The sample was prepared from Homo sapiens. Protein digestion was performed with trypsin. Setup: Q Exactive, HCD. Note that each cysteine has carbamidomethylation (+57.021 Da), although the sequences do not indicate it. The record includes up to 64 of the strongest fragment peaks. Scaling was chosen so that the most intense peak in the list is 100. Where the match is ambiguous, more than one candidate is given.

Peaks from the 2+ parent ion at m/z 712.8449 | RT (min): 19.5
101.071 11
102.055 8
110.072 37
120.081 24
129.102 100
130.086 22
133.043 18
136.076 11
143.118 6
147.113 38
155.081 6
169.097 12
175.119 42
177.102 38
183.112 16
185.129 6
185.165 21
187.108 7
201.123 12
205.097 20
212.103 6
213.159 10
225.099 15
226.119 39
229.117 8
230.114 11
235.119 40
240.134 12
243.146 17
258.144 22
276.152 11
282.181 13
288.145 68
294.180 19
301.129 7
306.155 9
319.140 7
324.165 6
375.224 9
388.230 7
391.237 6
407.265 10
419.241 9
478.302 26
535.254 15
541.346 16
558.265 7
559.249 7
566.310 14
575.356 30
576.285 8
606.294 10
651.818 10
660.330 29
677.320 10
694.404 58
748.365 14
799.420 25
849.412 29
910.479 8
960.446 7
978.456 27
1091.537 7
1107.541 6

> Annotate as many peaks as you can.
{"147.113": "y(1)", "276.152": "y(2)", "375.224": "y(3)", "535.254": "y(4)", "606.294": "y(5)", "849.412": "y(8)", "978.456": "y(9)", "205.097": "b(2)", "319.140": "b(3)", "677.320": "b(6)", "748.365": "b(7)", "129.102": "y(1)-H2O", "130.086": "y(1)-NH3", "258.144": "y(2)-H2O", "960.446": "y(9)-H2O", "301.129": "b(3)-H2O", "558.265": "b(5)-H2O", "559.249": "b(5)-NH3", "177.102": "a(2)", "102.055": "imm. E", "120.081": "imm. F", "133.043": "imm. C(cam)"}

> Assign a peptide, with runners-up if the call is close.
#1 GFNKETAAACVEK, very high, 99%

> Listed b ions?
b2, b3, b6 and b7.